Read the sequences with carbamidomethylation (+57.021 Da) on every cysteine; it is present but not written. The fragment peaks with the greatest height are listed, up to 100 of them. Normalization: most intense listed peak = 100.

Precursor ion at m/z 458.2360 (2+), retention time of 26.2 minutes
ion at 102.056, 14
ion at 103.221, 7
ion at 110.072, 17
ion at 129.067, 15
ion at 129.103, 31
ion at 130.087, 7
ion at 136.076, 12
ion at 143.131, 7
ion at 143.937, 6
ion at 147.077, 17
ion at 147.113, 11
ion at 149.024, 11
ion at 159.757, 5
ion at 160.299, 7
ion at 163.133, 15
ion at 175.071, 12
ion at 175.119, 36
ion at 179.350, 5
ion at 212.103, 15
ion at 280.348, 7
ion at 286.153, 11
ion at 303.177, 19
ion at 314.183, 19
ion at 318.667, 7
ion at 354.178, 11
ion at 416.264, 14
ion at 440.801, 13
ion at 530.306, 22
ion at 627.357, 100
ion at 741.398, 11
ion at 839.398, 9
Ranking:
1. SSNPNIQR	firm, 99%
Calculated monoisotopic mass: 914.4570 Da | Precursor mass error: +0.5 ppm | Explained intensity: 56% | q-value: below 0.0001 | Protein match: General L-amino acid-binding periplasmic protein AapJ (aapJ_2, A0ABR4RI95) | Protein positions: 266-273
Marked peaks:
175.119  y1
303.177  y2
416.264  y3
530.306  y4
627.357  y5
314.183  y5++
741.398  y6
175.071  b2
286.153  y2-NH3
147.077  a2
212.103  int(NP)

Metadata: Source species: Bordetella bronchiseptica. The digesting enzyme was trypsin. The instrument was Q Exactive.